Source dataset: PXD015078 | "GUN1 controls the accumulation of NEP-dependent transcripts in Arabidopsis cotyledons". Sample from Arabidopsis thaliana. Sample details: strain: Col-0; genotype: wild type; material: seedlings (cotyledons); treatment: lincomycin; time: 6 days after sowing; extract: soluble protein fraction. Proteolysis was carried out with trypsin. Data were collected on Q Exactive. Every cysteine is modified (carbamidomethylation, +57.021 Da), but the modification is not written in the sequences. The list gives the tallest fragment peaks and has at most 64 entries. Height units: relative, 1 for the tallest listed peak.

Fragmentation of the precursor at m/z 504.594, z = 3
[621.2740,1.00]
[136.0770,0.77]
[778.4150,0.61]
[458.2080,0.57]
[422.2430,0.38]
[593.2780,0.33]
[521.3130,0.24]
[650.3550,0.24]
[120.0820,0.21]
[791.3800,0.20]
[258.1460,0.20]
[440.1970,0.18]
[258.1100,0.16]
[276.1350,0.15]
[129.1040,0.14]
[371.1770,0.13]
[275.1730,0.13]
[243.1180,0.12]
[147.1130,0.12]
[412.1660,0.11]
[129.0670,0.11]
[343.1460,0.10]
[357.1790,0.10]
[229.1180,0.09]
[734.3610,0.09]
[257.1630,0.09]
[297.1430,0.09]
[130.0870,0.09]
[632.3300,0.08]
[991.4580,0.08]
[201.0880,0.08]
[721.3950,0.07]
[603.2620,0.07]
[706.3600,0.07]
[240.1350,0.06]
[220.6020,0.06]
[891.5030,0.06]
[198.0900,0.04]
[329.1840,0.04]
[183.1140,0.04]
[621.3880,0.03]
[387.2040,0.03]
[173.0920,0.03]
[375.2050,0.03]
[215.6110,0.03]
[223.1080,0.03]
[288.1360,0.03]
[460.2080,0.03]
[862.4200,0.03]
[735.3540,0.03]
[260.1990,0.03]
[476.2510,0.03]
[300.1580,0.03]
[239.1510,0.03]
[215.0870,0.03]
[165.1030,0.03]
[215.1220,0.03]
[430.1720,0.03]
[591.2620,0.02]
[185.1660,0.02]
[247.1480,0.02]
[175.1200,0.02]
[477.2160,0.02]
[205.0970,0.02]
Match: M(+15.99)LQS(-18.01)YLGAEVFQK (confidence 30%); alternatively anything else (confidence 70%)
Annotation: y1 147.1130, y2 275.1730, y3 422.2430, y4 521.3130, y5 650.3550, y6 721.3950, y7 778.4150, y8 891.5030, b4 458.2080, b5 621.2740, b6 734.3610, b7 791.3800, b8 862.4200, b9 991.4580, y1-H2O 129.1040, y1-NH3 130.0870, y2-H2O 257.1630, y2-NH3 258.1460, b2-H2O 243.1180, b3-H2O 371.1770, b4-H2O 440.1970, b5-H2O 603.2620, a5 593.2780, a6 706.3600, int(GA) 129.0670, int(AE-CO) 173.0920, int(QS(-18.01)) 198.0900, int(AE) 201.0880, int(EV) 229.1180, int(VF) 247.1480, int(GAE) 258.1100, int(FQ) 276.1350, int(AEV) 300.1580, int(GAEV) 357.1790, int(VFQ) 375.2050, imm F 120.0820, imm Y 136.0770